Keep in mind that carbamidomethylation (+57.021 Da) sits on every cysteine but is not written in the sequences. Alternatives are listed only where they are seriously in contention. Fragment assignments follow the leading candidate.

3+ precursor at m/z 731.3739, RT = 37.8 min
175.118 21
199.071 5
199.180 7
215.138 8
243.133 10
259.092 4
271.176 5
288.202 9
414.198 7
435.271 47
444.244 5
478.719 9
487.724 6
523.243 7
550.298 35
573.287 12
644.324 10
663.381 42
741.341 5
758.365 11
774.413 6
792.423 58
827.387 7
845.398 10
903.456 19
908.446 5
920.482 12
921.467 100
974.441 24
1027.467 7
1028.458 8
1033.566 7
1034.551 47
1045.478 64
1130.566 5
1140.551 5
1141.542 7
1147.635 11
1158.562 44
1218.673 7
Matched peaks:
m/z 175.118: y1
m/z 215.138: internal LE-CO
m/z 243.133: internal LE
m/z 259.092: internal Q(+0.98)E
m/z 271.176: y2-NH3
m/z 288.202: y2
m/z 414.198: b8-H2O(2+)
m/z 435.271: y3
m/z 444.244: b4
m/z 478.719: b9-H2O(2+)
m/z 487.724: b9(2+)
m/z 523.243: b10(2+)
m/z 550.298: y4
m/z 573.287: b5
m/z 644.324: b6
m/z 663.381: y5
m/z 741.341: b7-NH3
m/z 758.365: b7
m/z 774.413: y6-H2O
m/z 792.423: y6
m/z 827.387: b8-H2O
m/z 845.398: b8
m/z 903.456: y7-H2O
m/z 921.467: y7
m/z 974.441: b9
m/z 1027.467: b10-H2O
m/z 1028.458: b10-NH3
m/z 1034.551: y8
m/z 1045.478: b10
m/z 1130.566: a11
m/z 1140.551: b11-H2O
m/z 1141.542: b11-NH3
m/z 1147.635: y9
m/z 1158.562: b11
m/z 1218.673: y10
Best hit: KSDLEANSEALIQ(+0.98)EIDFLR [95%]
Chemical formula: C95H154N24O35
Precursor error: -0.4 ppm
Matched intensity: 95%
Backbone bonds with an ion: 15 of 18
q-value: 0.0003
Neutral mass: 2191.100 Da
Order not shown by the fragments: K1-L4

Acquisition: The sample was taken from Mus musculus. Conditions of this sample: treatment: anti-MCCA antibody pull-down. Digestion was done with trypsin. Mass spectrometer Q Exactive, fragmentation HCD.